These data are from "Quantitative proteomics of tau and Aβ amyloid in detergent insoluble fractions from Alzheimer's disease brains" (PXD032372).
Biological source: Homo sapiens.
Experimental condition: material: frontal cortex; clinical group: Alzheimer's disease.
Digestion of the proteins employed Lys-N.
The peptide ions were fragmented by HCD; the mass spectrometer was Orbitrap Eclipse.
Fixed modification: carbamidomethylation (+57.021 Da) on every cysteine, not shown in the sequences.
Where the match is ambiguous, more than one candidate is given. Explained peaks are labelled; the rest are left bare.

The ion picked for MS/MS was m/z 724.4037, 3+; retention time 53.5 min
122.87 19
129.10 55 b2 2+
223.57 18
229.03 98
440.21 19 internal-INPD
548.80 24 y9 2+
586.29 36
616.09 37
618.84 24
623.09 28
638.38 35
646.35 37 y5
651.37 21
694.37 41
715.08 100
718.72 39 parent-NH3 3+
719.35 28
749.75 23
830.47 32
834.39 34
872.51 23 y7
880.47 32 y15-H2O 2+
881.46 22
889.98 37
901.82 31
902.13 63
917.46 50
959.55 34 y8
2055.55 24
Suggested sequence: KKHLEINPDHSIIETLRQ, 0.90
Mods: none; Monoisotopic mass: 2170.1859 Da; Intensity explained: 25%; Cleavages seen: 5 of 17; Taxon: Homo sapiens; Precursor neutral mass: 2170.189 Da; Order taken from the database: H3-D9, E14-Q18